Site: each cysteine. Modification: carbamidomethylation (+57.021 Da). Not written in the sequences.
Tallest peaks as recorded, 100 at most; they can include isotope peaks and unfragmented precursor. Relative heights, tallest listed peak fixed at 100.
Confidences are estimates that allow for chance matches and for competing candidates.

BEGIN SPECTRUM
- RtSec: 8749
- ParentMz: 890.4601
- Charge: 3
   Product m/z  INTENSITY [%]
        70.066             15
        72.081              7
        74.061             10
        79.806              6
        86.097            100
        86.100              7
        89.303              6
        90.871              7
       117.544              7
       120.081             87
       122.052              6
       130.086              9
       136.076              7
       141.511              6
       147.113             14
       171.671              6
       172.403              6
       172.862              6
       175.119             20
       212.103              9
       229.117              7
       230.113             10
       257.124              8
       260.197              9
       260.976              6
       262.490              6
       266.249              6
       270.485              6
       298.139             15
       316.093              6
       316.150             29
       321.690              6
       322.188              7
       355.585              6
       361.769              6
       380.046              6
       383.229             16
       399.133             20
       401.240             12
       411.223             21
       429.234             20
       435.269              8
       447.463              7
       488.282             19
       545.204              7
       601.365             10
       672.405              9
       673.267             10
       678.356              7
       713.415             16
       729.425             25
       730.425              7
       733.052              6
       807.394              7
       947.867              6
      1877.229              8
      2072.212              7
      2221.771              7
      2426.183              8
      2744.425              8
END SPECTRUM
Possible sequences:
  IDSLPISNSDYLSFLSSTGALNNLK, strong
PTMs: none
Formula: C118H189N29O41
Theoretical neutral mass: 2668.3596 Da
Precursor mass error: -0.4 ppm
Share of listed intensity explained: 59%
Cleavages seen: 9 of 24
Protein: Sulfatase-modifying factor enzyme domain-containing protein (CNAG_04737, J9VSR9)
Position in protein: 813-837
Measured neutral mass: 2668.358 Da
Annotated peaks: 147.113 (y1), 74.061 (y1++), 260.197 (y2), 488.282 (y4), 601.365 (y5), 672.405 (y6), 729.425 (y7), 229.117 (b2), 316.150 (b3), 429.234 (b4), 130.086 (y1-NH3), 298.139 (b3-H2O), 411.223 (b4-H2O), 401.240 (a4), 212.103 (internal-TGA-H2O), 230.113 (internal-TGA), 70.066 (immonium P), 86.097 (immonium L/I), 120.081 (immonium F), 136.076 (immonium Y), 730.425 (y7 isotope)

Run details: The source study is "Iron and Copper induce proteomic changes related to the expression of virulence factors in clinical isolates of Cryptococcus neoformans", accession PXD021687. The sample analysed here came from Cryptococcus neoformans VNI. The sample: strain: clinical isolate 2807 (VNI); material: cytoplasmic protein extract of yeast cells; medium: minimal medium. Digestion of the proteins employed trypsin. The data come from Q Exactive HF.